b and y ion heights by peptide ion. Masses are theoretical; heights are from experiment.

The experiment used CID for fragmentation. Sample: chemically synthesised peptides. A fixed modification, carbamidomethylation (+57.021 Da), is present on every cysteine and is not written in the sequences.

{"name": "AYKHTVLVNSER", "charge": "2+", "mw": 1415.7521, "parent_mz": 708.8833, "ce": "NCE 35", "mz_values": [363.203, 391.194, 407.235, 500.262, 505.237, 527.786, 557.306, 591.833, 601.309, 604.305, 621.828, 673.365, 700.378, 717.389, 813.462, 816.457, 912.530, 917.505, 1026.573, 1054.564, 1182.659, 1242.648], "intensity_values": [57, 34, 11, 23, 138, 322, 23, 241, 126, 172, 11, 69, 1000, 241, 80, 264, 69, 552, 34, 689, 11, 34], "ion": ["b3", "y3", "b7++", "b4", "y4", "y9++", "b10++", "y10++", "b5", "y5", "b11++", "y11++", "b6", "y6", "b7", "y7", "b8", "y8", "b9", "y9", "y10", "b11"]}

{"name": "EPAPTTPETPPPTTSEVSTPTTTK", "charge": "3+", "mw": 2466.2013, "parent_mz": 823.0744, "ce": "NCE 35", "mz_values": [349.208, 547.309, 576.293, 597.288, 648.356, 723.870, 735.388, 772.396, 834.457, 924.431, 935.968, 963.499, 986.492, 1021.484, 1050.531, 1121.060, 1151.579, 1316.637, 1349.679, 1446.732], "intensity_values": [44, 378, 22, 289, 422, 489, 1000, 689, 444, 778, 778, 133, 89, 89, 178, 22, 67, 44, 44, 67], "ion": ["y3", "y5", "y11++", "b6", "y6", "y14++", "y7", "y15++", "y8", "b9", "y18++", "y9", "y19++", "b10", "y10", "y22++", "y11", "b13", "y13", "y14"]}

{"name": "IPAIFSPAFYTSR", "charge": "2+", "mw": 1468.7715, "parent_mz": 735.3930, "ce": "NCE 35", "mz_values": [211.144, 282.181, 363.199, 395.265, 421.214, 464.730, 526.262, 542.334, 629.366, 630.325, 673.330, 678.851, 726.419, 744.367, 797.456, 841.420, 928.452, 944.524, 1075.521, 1107.587, 1188.605, 1259.642, 1356.695], "intensity_values": [10, 210, 20, 130, 20, 70, 60, 120, 60, 20, 30, 700, 100, 20, 10, 630, 700, 20, 1000, 20, 180, 180, 10], "ion": ["b2", "b3", "y3", "b4", "y7++", "y8++", "y4", "b5", "b6", "y11++", "y5", "y12++", "b7", "y6", "b8", "y7", "y8", "b9", "y9", "b10", "y10", "y11", "y12"]}

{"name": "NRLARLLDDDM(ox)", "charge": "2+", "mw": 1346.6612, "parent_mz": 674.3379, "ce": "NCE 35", "mz_values": [271.151, 306.190, 419.275, 455.272, 476.788, 534.301, 591.815, 611.374, 737.302, 1077.525], "intensity_values": [10, 10, 30, 10, 430, 730, 1000, 20, 10, 20], "ion": ["b2", "b5++", "b7++", "b4", "b8++", "b9++", "b10++", "b5", "y6", "y9"]}

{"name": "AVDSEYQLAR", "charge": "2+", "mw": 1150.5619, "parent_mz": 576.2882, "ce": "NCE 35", "mz_values": [171.113, 175.119, 246.156, 286.140, 359.240, 373.172, 390.206, 433.722, 487.299, 491.235, 502.214, 540.770, 650.362, 665.278, 779.405, 793.336, 866.437, 906.420, 977.457, 981.464], "intensity_values": [90, 110, 270, 160, 330, 90, 80, 30, 330, 280, 340, 50, 870, 150, 250, 160, 340, 230, 180, 1000], "ion": ["b2", "y1", "y2", "b3", "y3", "b4", "y6++", "y7++", "y4", "y8++", "b5", "y9++", "y5", "b6", "y6", "b7", "y7", "b8", "b9", "y8"]}

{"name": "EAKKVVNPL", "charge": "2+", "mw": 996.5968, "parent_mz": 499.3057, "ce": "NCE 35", "mz_values": [229.155, 343.198, 385.232, 399.266, 433.758, 434.784, 442.266, 457.277, 541.334, 556.345, 655.414, 669.429, 769.457, 797.524, 866.509], "intensity_values": [1000, 240, 10, 110, 180, 540, 100, 20, 10, 30, 140, 140, 380, 50, 10], "ion": ["y2", "y3", "b7++", "y7++", "b8++", "y8++", "y4", "b4", "y5", "b5", "b6", "y6", "b7", "y7", "b8"]}

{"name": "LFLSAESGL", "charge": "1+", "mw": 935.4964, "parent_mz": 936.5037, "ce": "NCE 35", "mz_values": [276.155, 374.244, 405.198, 461.276, 476.235, 532.313, 563.267, 661.356, 676.351, 748.388, 805.409, 823.420], "intensity_values": [20, 30, 90, 90, 110, 250, 340, 780, 540, 830, 1000, 170], "ion": ["y3", "b3", "y4", "b4", "y5", "b5", "y6", "b6", "y7", "b7", "b8", "y8"]}

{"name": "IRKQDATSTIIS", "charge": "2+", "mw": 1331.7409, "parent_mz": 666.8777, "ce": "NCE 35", "mz_values": [219.134, 270.192, 398.287, 407.233, 433.266, 450.749, 501.272, 520.298, 526.346, 532.285, 557.814, 614.356, 641.373, 692.383, 712.410, 813.458, 900.490, 1001.537, 1063.563, 1114.621], "intensity_values": [20, 50, 30, 30, 10, 30, 80, 30, 70, 20, 1000, 910, 120, 20, 70, 100, 40, 50, 20, 110], "ion": ["y2", "b2", "b3", "b7++", "y4", "b8++", "b9++", "y5", "b4", "y10++", "b10++", "b11++", "b5", "y7", "b6", "b7", "b8", "b9", "y10", "b10"]}

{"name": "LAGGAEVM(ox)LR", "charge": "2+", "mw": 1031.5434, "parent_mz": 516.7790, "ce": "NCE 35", "mz_values": [175.119, 185.128, 242.150, 288.203, 299.171, 332.178, 367.697, 370.208, 396.208, 424.718, 435.238, 460.237, 499.251, 534.307, 598.320, 663.349, 734.387, 745.355, 791.408, 848.429, 858.439, 919.467], "intensity_values": [170, 220, 50, 150, 70, 30, 110, 190, 50, 440, 260, 270, 590, 410, 120, 500, 170, 60, 140, 1000, 100, 80], "ion": ["y1", "b2", "b3", "y2", "b4", "y5++", "y6++", "b5", "y7++", "y8++", "y3", "y9++", "b6", "y4", "b7", "y5", "y6", "b8", "y7", "y8", "b9", "y9"]}

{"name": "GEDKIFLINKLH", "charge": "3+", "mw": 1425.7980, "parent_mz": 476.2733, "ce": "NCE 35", "mz_values": [156.077, 187.071, 199.132, 256.153, 269.161, 302.098, 312.695, 345.676, 369.237, 397.256, 402.219, 430.193, 442.771, 458.761, 499.313, 511.299, 515.782, 543.277, 563.361, 579.830, 620.874, 624.383, 636.372, 685.396, 690.346, 737.467, 803.430, 884.535, 916.514, 997.619, 1030.557], "intensity_values": [131, 71, 36, 71, 107, 36, 286, 24, 119, 143, 119, 60, 107, 119, 95, 1000, 24, 179, 131, 95, 524, 560, 155, 12, 405, 107, 738, 36, 71, 12, 12], "ion": ["y1", "b2", "y3++", "y4++", "y2", "b3", "y5++", "b6++", "y6++", "y3", "b7++", "b4", "y7++", "b8++", "y8++", "y4", "b9++", "b5", "y9++", "b10++", "y10++", "y5", "b11++", "y11++", "b6", "y6", "b7", "y7", "b8", "y8", "b9"]}

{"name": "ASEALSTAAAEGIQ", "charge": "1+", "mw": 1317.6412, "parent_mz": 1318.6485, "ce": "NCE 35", "mz_values": [472.240, 588.299, 659.336, 660.320, 731.357, 760.384, 802.394, 847.416, 873.431, 960.500, 1002.474, 1031.537, 1059.495, 1160.579, 1172.579], "intensity_values": [10, 40, 50, 20, 60, 50, 150, 70, 180, 30, 370, 30, 420, 10, 1000], "ion": ["b5", "y6", "y7", "b7", "b8", "y8", "b9", "y9", "b10", "y10", "b11", "y11", "b12", "y12", "b13"]}

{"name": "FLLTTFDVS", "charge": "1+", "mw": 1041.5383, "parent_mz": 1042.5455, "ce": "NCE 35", "mz_values": [475.292, 568.261, 576.339, 669.309, 723.408, 782.393, 838.435, 895.477, 937.503], "intensity_values": [30, 30, 40, 30, 120, 90, 310, 10, 1000], "ion": ["b4", "y5", "b5", "y6", "b6", "y7", "b7", "y8", "b8"]}

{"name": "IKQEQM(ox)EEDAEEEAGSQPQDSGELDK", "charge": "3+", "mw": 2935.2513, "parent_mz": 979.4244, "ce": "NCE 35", "mz_values": [375.224, 387.694, 494.733, 499.287, 504.266, 558.762, 561.288, 574.250, 602.278, 609.769, 627.346, 630.789, 648.320, 666.307, 674.290, 730.829, 738.812, 763.347, 774.381, 795.350, 803.333, 838.851, 859.871, 867.362, 891.405, 895.390, 903.424, 910.878, 952.903, 988.458, 1023.434, 1032.467, 1087.463, 1116.517, 1144.977, 1147.494, 1155.464, 1188.493, 1203.549, 1217.003, 1218.531, 1219.493, 1260.570, 1284.014, 1331.607, 1338.067, 1347.573, 1348.043, 1395.580, 1460.650, 1476.616, 1605.658, 1676.696, 1820.749, 1948.808], "intensity_values": [40, 10, 30, 10, 10, 20, 70, 10, 20, 20, 20, 20, 120, 50, 40, 60, 30, 130, 30, 60, 180, 360, 90, 190, 30, 80, 100, 150, 140, 1000, 30, 40, 120, 130, 30, 50, 10, 80, 90, 10, 50, 50, 220, 20, 50, 120, 40, 70, 20, 10, 30, 40, 40, 10, 20], "ion": ["y3", "b6++", "y9++", "b4", "y4", "y10++", "y5", "b9++", "y11++", "b10++", "b5", "y12++", "y6", "y13++", "b11++", "y14++", "b12++", "y7", "b6", "y15++", "b13++", "b14++", "y16++", "b15++", "y8", "y17++", "b7", "b16++", "y18++", "y9", "b18++", "b8", "b19++", "y10", "b20++", "b9", "y21++", "b21++", "y11", "b22++", "b10", "y22++", "y12", "y23++", "y13", "b24++", "b11", "y24++", "b25++", "y14", "b12", "b13", "b14", "b16", "b17"]}